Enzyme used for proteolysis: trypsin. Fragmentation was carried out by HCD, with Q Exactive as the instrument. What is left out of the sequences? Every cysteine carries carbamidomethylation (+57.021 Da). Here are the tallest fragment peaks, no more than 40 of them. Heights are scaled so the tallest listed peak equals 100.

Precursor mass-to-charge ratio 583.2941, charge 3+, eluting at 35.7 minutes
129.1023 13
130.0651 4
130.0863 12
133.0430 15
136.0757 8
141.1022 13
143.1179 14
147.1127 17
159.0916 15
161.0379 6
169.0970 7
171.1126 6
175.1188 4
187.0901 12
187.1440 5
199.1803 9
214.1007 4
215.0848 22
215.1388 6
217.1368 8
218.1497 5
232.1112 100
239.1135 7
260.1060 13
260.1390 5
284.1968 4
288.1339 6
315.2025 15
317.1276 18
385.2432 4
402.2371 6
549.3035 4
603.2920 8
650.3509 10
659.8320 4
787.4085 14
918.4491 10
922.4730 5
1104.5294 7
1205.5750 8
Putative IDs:
1. CVGIITWMHTFSPAK, probability 0.99
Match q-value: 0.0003; Precursor neutral mass: 1746.860 Da; Order taken from the database: C1-V2
Fragment matches: 129.1023: y1-H2O+; 130.0863: y1-NH3+; 133.0430: a1+; 141.1022: internal PA-CO; 143.1179: internal GI-CO; 147.1127: y1+; 159.0916: imm. W; 169.0970: internal PA; 171.1126: internal GI; 187.1440: internal IT-CO; 215.1388: internal IT; 218.1497: y2+; 232.1112: a2+; 239.1135: internal HT; 260.1060: b2+; 260.1390: internal TW-CO; 284.1968: internal GII; 288.1339: internal TW; 315.2025: y3+; 317.1276: b3+; 385.2432: internal GIIT; 402.2371: y4+; 549.3035: y5+; 603.2920: y10++; 650.3509: y6+; 659.8320: y11++; 787.4085: y7+; 918.4491: y8+; 1104.5294: y9+; 1205.5750: y10+